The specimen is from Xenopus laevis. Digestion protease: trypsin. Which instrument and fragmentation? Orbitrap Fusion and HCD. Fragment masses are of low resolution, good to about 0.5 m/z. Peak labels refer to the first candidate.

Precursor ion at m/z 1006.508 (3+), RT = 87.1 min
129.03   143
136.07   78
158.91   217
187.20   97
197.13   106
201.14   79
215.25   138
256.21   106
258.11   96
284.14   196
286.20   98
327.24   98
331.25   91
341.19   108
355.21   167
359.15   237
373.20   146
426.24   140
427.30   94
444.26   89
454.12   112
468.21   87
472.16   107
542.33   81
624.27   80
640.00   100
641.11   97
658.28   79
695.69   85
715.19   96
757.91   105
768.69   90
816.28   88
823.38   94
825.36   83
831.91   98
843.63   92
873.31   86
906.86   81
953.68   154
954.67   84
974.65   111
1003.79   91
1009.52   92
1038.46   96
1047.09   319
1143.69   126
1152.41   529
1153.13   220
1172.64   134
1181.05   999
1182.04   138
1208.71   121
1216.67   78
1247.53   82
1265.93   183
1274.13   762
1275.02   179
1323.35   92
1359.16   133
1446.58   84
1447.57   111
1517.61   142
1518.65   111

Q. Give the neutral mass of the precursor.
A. 3016.502 Da. Working: subtract the proton mass 1.00728 from the m/z, then multiply by 3.

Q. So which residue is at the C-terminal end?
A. Lysine, written K.

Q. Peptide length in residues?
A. Peptide length = 28 residues.

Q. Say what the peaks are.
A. {"468.21": "y4", "823.38": "y7 +LNQ", "1009.52": "y9 +GE", "1446.58": "y13", "1517.61": "y14 +A", "816.28": "y15++ +I", "1047.09": "y19++", "1152.41": "y21++ +PL", "768.69": "y21+++", "1181.05": "y22++ +G", "1323.35": "y24++ +VW", "1359.16": "y25++ +A", "215.25": "b2 +IT", "373.20": "b4 +SA", "472.16": "b5 +V", "658.28": "b6 +W", "201.14": "y2-NH3", "197.13": "b2-H2O", "284.14": "b3-H2O", "355.21": "b4-H2O", "187.20": "a2 or b4++", "136.07": "immonium Y", "158.91": "immonium W", "1518.65": "y14 isotope"}

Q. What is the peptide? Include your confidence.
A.
1. ITSAVWGPLGEYIIAGHENGELNQYSAK	very high